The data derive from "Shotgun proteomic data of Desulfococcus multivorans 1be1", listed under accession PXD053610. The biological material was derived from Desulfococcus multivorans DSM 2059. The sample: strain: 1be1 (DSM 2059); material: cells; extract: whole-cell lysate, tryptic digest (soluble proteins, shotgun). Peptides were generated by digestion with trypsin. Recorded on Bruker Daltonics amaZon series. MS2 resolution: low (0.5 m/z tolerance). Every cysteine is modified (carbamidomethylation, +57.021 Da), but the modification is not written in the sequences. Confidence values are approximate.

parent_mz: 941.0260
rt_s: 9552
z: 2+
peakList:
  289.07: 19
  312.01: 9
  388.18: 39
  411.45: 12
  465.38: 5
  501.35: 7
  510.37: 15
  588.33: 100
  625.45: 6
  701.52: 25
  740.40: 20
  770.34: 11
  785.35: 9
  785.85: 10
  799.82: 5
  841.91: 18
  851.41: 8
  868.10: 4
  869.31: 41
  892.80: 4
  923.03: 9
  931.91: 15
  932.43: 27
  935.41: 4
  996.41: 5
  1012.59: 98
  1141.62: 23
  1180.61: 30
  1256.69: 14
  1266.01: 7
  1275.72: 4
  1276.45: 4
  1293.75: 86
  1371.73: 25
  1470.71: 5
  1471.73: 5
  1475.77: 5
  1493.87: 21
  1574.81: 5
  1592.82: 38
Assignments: 289.07 (y3); 312.01 (b3); 388.18 (y4); 411.45 (b4); 501.35 (y5); 510.37 (b5); 588.33 (y6); 625.45 (b6); 701.52 (y7); 740.40 (b7); 785.85 (y15^2); 841.91 (y16^2); 851.41 (b8-18); 869.31 (b8); 931.91 (parent-18^2); 1012.59 (y10); 1141.62 (y11); 1180.61 (b11); 1256.69 (y12); 1275.72 (b12-18); 1293.75 (b12); 1371.73 (y13); 1470.71 (y14); 1471.73 (y14+i); 1475.77 (b14-18); 1493.87 (b14); 1574.81 (b15-18); 1592.82 (b15)
Assignment: VVLVVDDEPDVISIVGGR
Estimated confidence: 0.99
Modified residues: none | Formula: C83H141N21O28 | Calculated mass: 1880.0255 Da | Precursor mass error: +6.4 ppm | Intensity explained: 88% | Bonds covered: 12 of 17 | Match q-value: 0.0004 | Protein's organism: Desulfococcus multivorans | Neutral mass: 1880.037 Da | Residues whose order the peaks leave open: P9-V11, G16-R18